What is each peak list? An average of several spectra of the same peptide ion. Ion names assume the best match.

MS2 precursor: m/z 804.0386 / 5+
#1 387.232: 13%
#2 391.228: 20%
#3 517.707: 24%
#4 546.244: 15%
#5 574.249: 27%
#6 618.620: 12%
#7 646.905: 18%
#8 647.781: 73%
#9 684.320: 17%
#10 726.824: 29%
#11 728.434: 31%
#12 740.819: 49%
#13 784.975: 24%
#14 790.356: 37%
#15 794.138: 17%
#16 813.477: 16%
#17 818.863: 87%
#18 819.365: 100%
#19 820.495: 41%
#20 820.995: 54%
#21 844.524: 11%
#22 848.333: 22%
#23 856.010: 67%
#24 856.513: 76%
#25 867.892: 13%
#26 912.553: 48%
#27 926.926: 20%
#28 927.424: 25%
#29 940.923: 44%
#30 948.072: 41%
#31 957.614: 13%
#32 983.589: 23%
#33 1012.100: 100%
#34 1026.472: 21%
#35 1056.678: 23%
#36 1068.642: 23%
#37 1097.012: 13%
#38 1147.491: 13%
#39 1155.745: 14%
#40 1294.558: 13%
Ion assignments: 391.23 y3 | 844.52 y7 | 957.61 y8 | 1056.68 y9 | 1155.75 y10 | 646.91 y11^2 | 728.43 y12^2 | 784.98 y13^2 | 820.50 y14^2 | 856.01 y15^2 | 912.55 y16^2 | 948.07 y17^2 | 983.59 y18^2 | 1012.10 y19^2 | 1068.64 y20^2 | 794.14 y22^3 | 848.33 b7 | 517.71 b8^2 | 1147.49 b9 | 574.25 b9^2 | 1294.56 b10 | 647.78 b10^2 | 740.82 b11^2 | 790.36 b12^2 | 818.86 b13^2 | 546.24 b13^3 | 940.92 b15^2 | 684.32 b17^3 | 1097.01 b19^2 | 819.37 b13^2+i | 821.00 y14^2+i | 856.51 y15^2+i
Leading candidate: SHAWNDHWIFWVGPFIGAALAAIYHVVIIRALPFK (very high, 99%)
PTMs: none
Molecular formula: C199H283N49O41
Bond coverage: 22 of 34
Organism: Zea mays
Stretches of unproven order: S1-H7, P14-F15, I29-L32, P33-K35

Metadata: The sample under study is from Zea mays. The technique used to fragment the peptides was CID.